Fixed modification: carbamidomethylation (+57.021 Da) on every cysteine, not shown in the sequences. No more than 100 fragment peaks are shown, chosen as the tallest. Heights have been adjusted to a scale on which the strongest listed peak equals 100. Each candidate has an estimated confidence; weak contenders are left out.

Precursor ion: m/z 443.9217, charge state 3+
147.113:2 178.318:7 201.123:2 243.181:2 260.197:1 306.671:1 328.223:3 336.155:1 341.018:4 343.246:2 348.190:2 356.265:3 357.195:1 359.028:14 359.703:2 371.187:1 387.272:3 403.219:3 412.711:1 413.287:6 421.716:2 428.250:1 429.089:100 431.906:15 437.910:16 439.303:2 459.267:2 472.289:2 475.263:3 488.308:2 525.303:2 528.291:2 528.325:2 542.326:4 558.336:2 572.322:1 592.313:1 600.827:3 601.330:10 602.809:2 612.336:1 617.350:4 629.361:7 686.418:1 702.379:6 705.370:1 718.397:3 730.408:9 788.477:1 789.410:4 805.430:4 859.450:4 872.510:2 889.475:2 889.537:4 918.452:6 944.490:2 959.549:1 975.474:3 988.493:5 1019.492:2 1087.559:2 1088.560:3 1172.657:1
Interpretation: LKQALDSVSNVR, probable
Modifications: none; Molecular formula: C56H100N18O19; Calculated monoisotopic mass: 1328.7412 Da; Precursor error: +1.5 ppm
Identified fragments: c3 (387.27), b8++ (428.25), parent-H2O+++ (437.91), y4 (475.26), z11++ (600.83), c6 (686.42), c8 (872.51), y8 (889.48), z9 (944.49), c9 (959.55), y10 (1088.56), c11 (1172.66)
Probably mixed in: KPLGESTEEVLK, 3+, precursor 443.91. Ions: y1 (147.11), y2 (260.20), y4 (488.31), b5 (525.30), b6 (612.34), y5 (617.35), y6 (718.40), y7 (805.43)

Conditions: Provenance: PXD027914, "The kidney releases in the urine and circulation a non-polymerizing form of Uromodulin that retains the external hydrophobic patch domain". The protease used was trypsin. How were the ions fragmented? By EThcD.